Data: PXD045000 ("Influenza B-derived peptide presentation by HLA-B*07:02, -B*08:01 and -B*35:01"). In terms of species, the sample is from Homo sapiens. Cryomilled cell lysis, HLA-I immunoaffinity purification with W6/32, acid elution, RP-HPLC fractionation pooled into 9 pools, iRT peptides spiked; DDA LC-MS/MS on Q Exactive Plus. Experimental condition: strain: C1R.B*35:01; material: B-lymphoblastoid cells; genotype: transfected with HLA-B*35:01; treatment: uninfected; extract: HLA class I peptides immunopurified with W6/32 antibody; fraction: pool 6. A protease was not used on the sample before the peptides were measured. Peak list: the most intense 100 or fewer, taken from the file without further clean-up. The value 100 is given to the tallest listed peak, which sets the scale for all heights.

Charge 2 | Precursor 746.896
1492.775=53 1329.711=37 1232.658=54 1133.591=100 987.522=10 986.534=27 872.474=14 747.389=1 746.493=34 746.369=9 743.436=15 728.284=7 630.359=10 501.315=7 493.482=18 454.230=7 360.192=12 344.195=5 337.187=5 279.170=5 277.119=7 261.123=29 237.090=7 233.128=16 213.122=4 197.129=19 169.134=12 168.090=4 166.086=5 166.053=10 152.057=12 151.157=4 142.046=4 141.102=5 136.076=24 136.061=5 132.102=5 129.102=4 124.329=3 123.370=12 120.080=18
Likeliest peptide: YPVFNELERVNL
Match probability: 0.99
Monoisotopic mass: 1491.7722 Da
Matched intensity: 71%
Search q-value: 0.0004
Organism: Homo sapiens
Observed mass: 1491.777 Da
Labelled peaks: 120.080 is F immonium; 132.102 is y(1); 136.076 is Y immonium; 169.134 is int PV-CO; 197.129 is int PV; 233.128 is a(2); 261.123 is b(2); 344.195 is int PVF; 360.192 is b(3); 501.315 is y(4); 630.359 is y(5); 743.436 is y(6); 872.474 is y(7); 986.534 is y(8); 1133.591 is y(9); 1232.658 is y(10); 1329.711 is y(11); 1492.775 is parent